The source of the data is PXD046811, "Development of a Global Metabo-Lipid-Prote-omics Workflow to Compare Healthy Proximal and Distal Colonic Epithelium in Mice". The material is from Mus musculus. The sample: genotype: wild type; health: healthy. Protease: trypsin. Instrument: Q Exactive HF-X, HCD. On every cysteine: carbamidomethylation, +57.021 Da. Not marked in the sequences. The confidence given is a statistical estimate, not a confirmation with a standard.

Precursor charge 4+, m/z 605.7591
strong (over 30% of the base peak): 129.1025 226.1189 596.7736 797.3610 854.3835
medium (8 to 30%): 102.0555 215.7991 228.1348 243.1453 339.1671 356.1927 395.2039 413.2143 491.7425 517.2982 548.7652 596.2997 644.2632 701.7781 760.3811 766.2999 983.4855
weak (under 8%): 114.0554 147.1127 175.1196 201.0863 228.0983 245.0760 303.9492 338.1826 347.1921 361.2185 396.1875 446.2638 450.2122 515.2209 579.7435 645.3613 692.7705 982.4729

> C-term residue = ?
Lysine, symbol K.

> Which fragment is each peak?
102.0555 immonium E, 129.1025 y1-H2O, 147.1127 y1, 347.1921 y3, 446.2638 y4, 515.2209 b8 2+, 517.2982 y5, 579.7435 b9 2+, 644.2632 b10 2+, 645.3613 y7, 692.7705 b11-H2O 2+, 701.7781 b11 2+, 760.3811 y8, 766.2999 b12 2+

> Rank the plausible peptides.
GRQEHYEEEEDEEDGAAVAEK, very strong

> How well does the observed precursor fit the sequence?
Calculation gives m/z 605.7585, hence an error of +1.0 ppm.